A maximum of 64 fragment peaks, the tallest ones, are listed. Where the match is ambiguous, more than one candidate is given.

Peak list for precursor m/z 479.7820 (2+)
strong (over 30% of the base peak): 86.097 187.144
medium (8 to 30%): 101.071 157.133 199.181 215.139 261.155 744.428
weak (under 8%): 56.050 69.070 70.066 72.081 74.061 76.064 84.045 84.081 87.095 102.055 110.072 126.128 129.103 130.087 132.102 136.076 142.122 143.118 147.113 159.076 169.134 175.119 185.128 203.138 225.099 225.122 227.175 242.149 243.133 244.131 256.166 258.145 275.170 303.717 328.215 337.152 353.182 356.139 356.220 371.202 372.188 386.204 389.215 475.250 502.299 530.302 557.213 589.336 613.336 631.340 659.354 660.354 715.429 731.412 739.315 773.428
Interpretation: TILELQNK (prob. 0.99)
Modifications: none | Elemental formula: C42H75N11O14 | Mass error: -0.1 ppm | Bonds covered: 6 of 7 | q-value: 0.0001 | Species: Fructobacillus tropaeoli | Neutral mass: 957.549 Da | Residues the ladder does not order: T1-I2
Interpreted peaks: a1 at 74.061, E-H2O immonium at 84.045, K-NH3 immonium at 84.081, L/I immonium at 86.097, Q immonium at 101.071, E immonium at 102.055, y1-H2O at 129.103, y1-NH3 at 130.087, y1 at 147.113, a2 at 187.144, internal IL-CO at 199.181, b2 at 215.139, internal LE-H2O at 225.122, internal IL at 227.175, internal LQ at 242.149, internal LE at 243.133, y2-NH3 at 244.131, y2 at 261.155, internal ILE at 356.220, y3-H2O at 371.202, y3-NH3 at 372.188, y3 at 389.215, y4 at 502.299, y5-H2O at 613.336, y5 at 631.340, y6 at 744.428

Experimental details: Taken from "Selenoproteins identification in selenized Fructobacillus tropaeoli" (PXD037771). Derived from Fructobacillus tropaeoli. Enzyme used for proteolysis: trypsin. Instrument: Q Exactive HF; fragmentation: HCD.